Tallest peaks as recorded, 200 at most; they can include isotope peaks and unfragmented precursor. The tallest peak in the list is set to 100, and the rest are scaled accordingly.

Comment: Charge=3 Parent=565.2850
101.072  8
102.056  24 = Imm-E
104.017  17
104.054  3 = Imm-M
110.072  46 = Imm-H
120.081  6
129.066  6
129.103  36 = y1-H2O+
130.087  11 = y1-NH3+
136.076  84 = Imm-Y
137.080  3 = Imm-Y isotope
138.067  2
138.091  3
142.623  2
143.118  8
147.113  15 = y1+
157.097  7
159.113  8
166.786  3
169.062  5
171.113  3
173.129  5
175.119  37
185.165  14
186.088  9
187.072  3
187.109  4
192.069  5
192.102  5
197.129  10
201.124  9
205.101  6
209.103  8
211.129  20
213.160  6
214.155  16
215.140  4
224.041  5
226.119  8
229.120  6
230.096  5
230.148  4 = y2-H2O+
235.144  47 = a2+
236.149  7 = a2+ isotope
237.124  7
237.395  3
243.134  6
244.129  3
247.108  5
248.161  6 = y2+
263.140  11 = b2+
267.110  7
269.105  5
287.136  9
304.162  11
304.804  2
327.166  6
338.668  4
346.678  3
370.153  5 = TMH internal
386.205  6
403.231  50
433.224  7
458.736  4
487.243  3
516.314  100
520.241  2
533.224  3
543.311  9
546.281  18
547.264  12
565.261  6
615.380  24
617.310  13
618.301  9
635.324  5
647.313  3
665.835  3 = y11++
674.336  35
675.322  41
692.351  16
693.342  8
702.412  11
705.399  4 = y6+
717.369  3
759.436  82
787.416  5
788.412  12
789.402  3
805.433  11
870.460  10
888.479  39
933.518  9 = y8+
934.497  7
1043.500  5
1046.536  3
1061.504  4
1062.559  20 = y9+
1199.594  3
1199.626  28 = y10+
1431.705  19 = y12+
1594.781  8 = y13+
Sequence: VYTMHEIDRLGMTK
Match probability: 99%
Mods: none; Formula: C73H120N20O22S2; Precursor error: +0.2 ppm; Explained intensity: 30%; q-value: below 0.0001; Residues the ladder does not order: I7-D8, R9-M12

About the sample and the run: Biological source: Bacillus subtilis subsp. subtilis str. 168. Sample conditions: strain: 168. The sample was digested using trypsin. The data come from Q Exactive.